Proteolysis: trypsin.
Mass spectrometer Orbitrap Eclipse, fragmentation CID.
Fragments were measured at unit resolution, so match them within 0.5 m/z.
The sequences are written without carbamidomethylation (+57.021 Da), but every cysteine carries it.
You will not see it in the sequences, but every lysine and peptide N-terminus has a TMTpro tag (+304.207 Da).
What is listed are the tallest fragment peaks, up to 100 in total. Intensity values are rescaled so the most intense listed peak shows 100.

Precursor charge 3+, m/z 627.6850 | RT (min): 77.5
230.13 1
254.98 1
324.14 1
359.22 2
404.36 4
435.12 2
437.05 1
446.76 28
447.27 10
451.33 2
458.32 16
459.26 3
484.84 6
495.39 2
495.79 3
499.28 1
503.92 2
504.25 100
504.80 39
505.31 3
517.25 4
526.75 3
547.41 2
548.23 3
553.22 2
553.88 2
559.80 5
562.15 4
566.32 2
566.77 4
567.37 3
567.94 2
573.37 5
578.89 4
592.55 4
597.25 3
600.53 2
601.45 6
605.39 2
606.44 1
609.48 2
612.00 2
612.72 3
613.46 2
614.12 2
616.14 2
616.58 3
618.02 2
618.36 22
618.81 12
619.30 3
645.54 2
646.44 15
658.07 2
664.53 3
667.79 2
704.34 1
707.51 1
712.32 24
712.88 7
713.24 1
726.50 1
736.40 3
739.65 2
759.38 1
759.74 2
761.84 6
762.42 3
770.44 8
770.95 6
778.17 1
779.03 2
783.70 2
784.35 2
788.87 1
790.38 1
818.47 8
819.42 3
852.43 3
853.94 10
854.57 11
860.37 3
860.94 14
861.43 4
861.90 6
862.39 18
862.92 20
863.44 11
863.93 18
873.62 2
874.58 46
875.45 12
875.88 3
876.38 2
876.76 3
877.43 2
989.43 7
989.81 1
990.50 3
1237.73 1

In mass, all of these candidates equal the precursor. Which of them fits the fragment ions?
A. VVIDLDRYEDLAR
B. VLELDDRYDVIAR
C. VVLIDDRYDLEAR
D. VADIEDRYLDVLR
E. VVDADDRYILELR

Option B. Count of matched b and y ions: 8 for A, 20 for B, 5 for C, 6 for D and 5 for E.

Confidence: 99%
Marked peaks:
ion	m/z
y8²⁺	504.25
b5	874.58
y7²⁺	446.76
b9²⁺	712.32
y4	458.32
b3	646.44
b5 isotope	875.45
y10²⁺	618.81
b12²⁺	853.94
b11²⁺	818.47
b2	517.25
b1	404.36
y4 isotope	459.26
y6	736.40
y12²⁺	739.65